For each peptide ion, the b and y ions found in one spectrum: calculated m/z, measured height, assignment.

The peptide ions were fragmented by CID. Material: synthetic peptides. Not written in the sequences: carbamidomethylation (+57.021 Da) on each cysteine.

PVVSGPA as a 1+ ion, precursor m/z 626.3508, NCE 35
<peaks>
187.108;13% <y2>
197.128;13% <b2>
244.129;13% <y3>
296.197;31% <b3>
331.161;25% <y4>
383.229;36% <b4>
430.230;42% <y5>
440.250;100% <b5>
529.298;2% <y6>
537.303;6% <b6>
</peaks>

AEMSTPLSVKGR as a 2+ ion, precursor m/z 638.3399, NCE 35
<peaks>
201.087;5% <b2>
232.140;3% <y2>
330.214;1% <y6++>
332.127;5% <b3>
360.235;8% <y3>
378.740;12% <y7++>
419.159;2% <b4>
429.264;6% <y8++>
459.304;6% <y4>
472.780;9% <y9++>
520.207;11% <b5>
538.300;56% <y10++>
546.336;10% <y5>
602.821;4% <y11++>
659.420;3% <y6>
756.473;100% <y7>
857.520;17% <y8>
944.552;20% <y9>
1075.593;8% <y10>
1101.561;1% <b11>
</peaks>

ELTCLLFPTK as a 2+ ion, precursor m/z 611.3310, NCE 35
<peaks>
243.134;2% <b2>
345.213;60% <y3>
490.268;11% <y8++>
492.282;100% <y4>
605.366;14% <y5>
718.450;8% <y6>
730.380;35% <b6>
877.449;20% <b7>
878.480;11% <y7>
979.528;12% <y8>
1075.549;3% <b9>
</peaks>

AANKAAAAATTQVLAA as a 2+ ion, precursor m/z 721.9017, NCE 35
<peaks>
385.219;5% <b4>
456.257;6% <b5>
501.303;2% <y5>
527.294;20% <b6>
535.783;3% <b12++>
585.317;9% <b13++>
593.843;3% <y13++>
598.331;28% <b7>
602.351;3% <y6>
641.859;100% <b14++>
650.865;8% <y14++>
669.368;42% <b8>
677.378;85% <b15++>
686.383;16% <y15++>
703.398;22% <y7>
740.405;5% <b9>
774.436;14% <y8>
841.453;4% <b10>
845.473;11% <y9>
916.510;10% <y10>
942.500;1% <b11>
987.547;3% <y11>
1169.627;3% <b13>
1282.711;3% <b14>
</peaks>

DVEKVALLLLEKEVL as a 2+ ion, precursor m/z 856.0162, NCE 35
<peaks>
344.145;3% <b3>
360.213;1% <y3>
472.240;3% <b4>
488.308;5% <y4>
547.845;1% <b10++>
571.309;8% <b5>
612.366;3% <b11++>
617.350;6% <y5>
620.400;2% <y11++>
642.346;7% <b6>
676.413;4% <b12++>
684.447;7% <y12++>
730.435;9% <y6>
740.935;36% <b13++>
748.969;5% <y13++>
755.430;12% <b7>
790.469;100% <b14++>
798.503;17% <y14++>
843.519;11% <y7>
868.514;11% <b8>
956.603;24% <y8>
981.598;17% <b9>
1069.687;9% <y9>
1094.682;11% <b10>
1140.724;7% <y10>
1223.725;12% <b11>
1239.792;3% <y11>
1351.820;3% <b12>
1480.862;4% <b13>
</peaks>

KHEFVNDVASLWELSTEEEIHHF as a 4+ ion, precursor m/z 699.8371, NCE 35
<peaks>
378.195;2% <b6++>
435.709;11% <b7++>
440.204;2% <y3>
485.243;23% <b8++>
519.572;2% <y12+++>
520.762;7% <b9++>
521.235;6% <y8++>
542.272;2% <b4>
553.288;2% <y4>
557.267;3% <y13+++>
564.278;8% <b10++>
609.956;2% <y15+++>
619.644;1% <b16+++>
620.820;12% <b11++>
641.341;4% <b5>
642.979;2% <y16+++>
682.331;3% <y5>
685.815;4% <y11++>
713.859;2% <b12++>
755.383;6% <b6>
778.854;55% <y12++>
811.373;2% <y6>
835.396;16% <y13++>
844.396;2% <y21+++>
870.410;8% <b7>
878.439;2% <b15++>
878.912;45% <y14++>
890.082;3% <y22+++>
914.431;100% <y15++>
928.963;1% <b16++>
940.416;2% <y7>
963.965;9% <y16++>
969.479;3% <b8>
1021.479;6% <y17++>
1040.516;2% <b9>
1041.464;3% <y8>
1078.500;4% <y18++>
1128.496;3% <y9>
1241.580;1% <y10>
</peaks>

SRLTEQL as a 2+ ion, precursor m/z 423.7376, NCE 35
<peaks>
132.102;19% <y1>
229.640;1% <b4++>
244.140;13% <b2>
260.160;17% <y2>
294.161;2% <b5++>
357.224;7% <b3>
358.190;56% <b6++>
389.203;7% <y3>
458.272;21% <b4>
490.251;3% <y4>
587.315;49% <b5>
603.335;11% <y5>
715.373;100% <b6>
</peaks>

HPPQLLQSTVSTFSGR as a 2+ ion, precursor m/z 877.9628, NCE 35
<peaks>
654.321;2% <y6>
760.907;3% <y14++>
809.433;100% <y15++>
941.469;2% <y9>
1069.527;3% <y10>
1182.611;2% <y11>
1295.695;1% <y12>
1423.754;4% <y13>
1520.807;6% <y14>
</peaks>

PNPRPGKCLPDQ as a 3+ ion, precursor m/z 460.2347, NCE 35
<peaks>
147.076;5% <y1>
212.103;15% <b2>
262.103;1% <y2>
359.156;6% <y3>
510.774;13% <b9++>
559.300;1% <b10++>
562.310;2% <b5>
584.301;100% <y10++>
616.814;26% <b11++>
632.271;4% <y5>
641.322;32% <y11++>
914.440;1% <y8>
</peaks>

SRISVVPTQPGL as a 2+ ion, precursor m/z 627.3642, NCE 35
<peaks>
286.176;49% <y3>
414.235;2% <y4>
484.780;2% <b9++>
533.306;3% <b10++>
543.325;18% <b5>
561.817;7% <b11++>
612.335;80% <y6>
642.393;100% <b6>
711.404;15% <y7>
840.494;3% <b8>
968.552;87% <b9>
1010.588;1% <y10>
</peaks>

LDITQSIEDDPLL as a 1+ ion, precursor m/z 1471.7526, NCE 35
<peaks>
571.309;5% <b5>
572.293;1% <y5>
658.341;6% <b6>
701.335;2% <y6>
771.425;17% <b7>
814.419;5% <y7>
900.467;10% <b8>
901.451;10% <y8>
1015.494;20% <b9>
1029.510;5% <y9>
1130.558;100% <y10>
1227.574;6% <b11>
1243.642;3% <y11>
1340.658;41% <b12>
</peaks>

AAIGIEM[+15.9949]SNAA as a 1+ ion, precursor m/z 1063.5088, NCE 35
<peaks>
509.202;4% <y5>
555.314;1% <b6>
638.245;14% <y6>
702.349;12% <b7>
751.329;2% <y7>
789.381;9% <b8>
808.351;11% <y8>
903.424;18% <b9>
921.435;29% <y9>
974.461;100% <b10>
992.472;3% <y10>
</peaks>